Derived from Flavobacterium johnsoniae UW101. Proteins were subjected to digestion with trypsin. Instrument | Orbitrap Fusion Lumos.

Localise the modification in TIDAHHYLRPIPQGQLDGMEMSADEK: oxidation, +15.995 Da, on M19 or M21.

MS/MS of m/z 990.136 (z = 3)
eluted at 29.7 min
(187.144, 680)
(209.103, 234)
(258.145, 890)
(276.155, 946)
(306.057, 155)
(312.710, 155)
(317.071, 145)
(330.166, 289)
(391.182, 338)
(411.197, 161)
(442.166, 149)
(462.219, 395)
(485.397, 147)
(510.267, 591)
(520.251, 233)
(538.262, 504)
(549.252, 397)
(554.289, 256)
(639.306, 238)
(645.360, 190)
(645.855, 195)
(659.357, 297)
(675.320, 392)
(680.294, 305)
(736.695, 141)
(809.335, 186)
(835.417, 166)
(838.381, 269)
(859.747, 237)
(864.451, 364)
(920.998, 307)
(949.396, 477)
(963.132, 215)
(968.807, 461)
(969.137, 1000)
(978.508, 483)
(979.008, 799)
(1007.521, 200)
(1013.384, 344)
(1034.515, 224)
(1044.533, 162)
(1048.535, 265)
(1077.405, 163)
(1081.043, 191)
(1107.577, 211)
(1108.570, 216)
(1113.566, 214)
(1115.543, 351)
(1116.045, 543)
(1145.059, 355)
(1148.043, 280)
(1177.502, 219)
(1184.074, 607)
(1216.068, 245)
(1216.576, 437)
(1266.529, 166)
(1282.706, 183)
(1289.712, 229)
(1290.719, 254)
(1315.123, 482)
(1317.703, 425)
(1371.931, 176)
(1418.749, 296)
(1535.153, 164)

The site turns out to be M19: TIDAHHYLRPIPQGQLDGM[+15.9949]EMSADEK. With the modification on M19 there is a fit to y6+ at 680.294, y7+ at 809.335 and b20++ at 1145.059; with it on M21 there is not.

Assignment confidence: 99%
Fragment assignments:
969.137 → precursor-CH4SO+++ iso1
276.155 → y2+
258.145 → y2-H2O+
979.008 → b17++ iso1
187.144 → a2+
1184.074 → y21-CH4SO++
510.267 → a5+
538.262 → b5+
978.508 → b17++
949.396 → y9-CH4SO+
968.807 → precursor-CH4SO+++
1216.576 → y21++ iso1
1317.703 → b11+
549.252 → y5+
462.219 → y4+
675.320 → b6+
864.451 → b15++
1145.059 → b20++
1013.384 → y9+
391.182 → y3+
920.998 → b16++
680.294 → y6+
659.357 → b11++
330.166 → b3+
838.381 → b7+
554.289 → b9++
1290.719 → a11+ iso1
1216.068 → y21++
639.306 → int(PQGQLD)
209.103 → int(AH)
520.251 → b5-H2O+
1289.712 → a11+
1177.502 → y11-CH4SO+
1107.577 → b9+
809.335 → y7+
411.197 → int(PQGQ)